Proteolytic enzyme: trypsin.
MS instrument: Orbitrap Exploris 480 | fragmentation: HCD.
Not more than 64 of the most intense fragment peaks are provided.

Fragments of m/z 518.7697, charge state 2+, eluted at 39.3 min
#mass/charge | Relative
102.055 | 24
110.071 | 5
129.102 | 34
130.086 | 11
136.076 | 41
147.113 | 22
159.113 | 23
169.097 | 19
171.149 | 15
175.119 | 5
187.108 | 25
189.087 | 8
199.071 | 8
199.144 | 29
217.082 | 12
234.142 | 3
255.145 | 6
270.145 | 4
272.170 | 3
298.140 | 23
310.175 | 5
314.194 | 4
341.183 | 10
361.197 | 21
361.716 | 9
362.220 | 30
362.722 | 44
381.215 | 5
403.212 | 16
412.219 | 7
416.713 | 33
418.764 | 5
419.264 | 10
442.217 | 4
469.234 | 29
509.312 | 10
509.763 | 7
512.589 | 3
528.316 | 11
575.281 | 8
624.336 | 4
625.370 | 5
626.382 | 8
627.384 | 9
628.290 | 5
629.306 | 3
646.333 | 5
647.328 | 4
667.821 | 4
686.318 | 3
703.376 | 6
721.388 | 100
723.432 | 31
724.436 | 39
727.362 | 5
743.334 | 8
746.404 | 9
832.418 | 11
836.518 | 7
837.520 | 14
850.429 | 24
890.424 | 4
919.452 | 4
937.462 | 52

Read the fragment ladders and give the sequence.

Precursor m/z 518.7697, charge 2+, neutral mass 1035.525 Da.

Take water plus a proton (19.018) as the start and read the y series from the C-terminus:
y1 147.113: +128.095 = K
y2 310.175: +163.062 = Y
y3 381.215: +71.040 = A
y4 509.312: +128.097 = K
y5 624.336: +115.024 = D
y6 721.388: +97.052 = P
y7 850.429: +129.041 = E
y8 937.462: +87.033 = S
Whole peptide (MH+) minus the last y ion: 99.07 = V

b series, N-terminal end first, starting from the mass of a proton (1.007):
b2 187.108: +186.101 = a gap that may be S + V (this step gives no order)
b ion 727.362: +540.254 = an unresolved gap
b ion 890.424: +163.062 = Y
The gap from the last b ion to the whole peptide (MH+, less water) is 128.10, which corresponds to K

Match: VSEPDKAYK, calculated mass 1035.524 Da.

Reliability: 0.99
Peak identities: 102.055 [immonium E]; 129.102 [y1-H2O]; 130.086 [y1-NH3]; 136.076 [immonium Y]; 147.113 [y1]; 159.113 [a2]; 169.097 [b2-H2O]; 187.108 [b2]; 189.087 [int SE-CO]; 199.071 [int SE-H2O]; 217.082 [int SE]; 298.140 [b3-H2O]; 310.175 [y2]; 341.183 [int PDK]; 361.197 [y6^2]; 381.215 [y3]; 412.219 [int PDKA]; 416.713 [y7-H2O^2]; 469.234 [y8^2]; 509.312 [y4]; 509.763 [parent-H2O^2]; 575.281 [int PDKAY]; 624.336 [y5]; 703.376 [y6-H2O]; 721.388 [y6]; 727.362 [b7]; 832.418 [y7-H2O]; 850.429 [y7]; 890.424 [b8]; 919.452 [y8-H2O]; 937.462 [y8]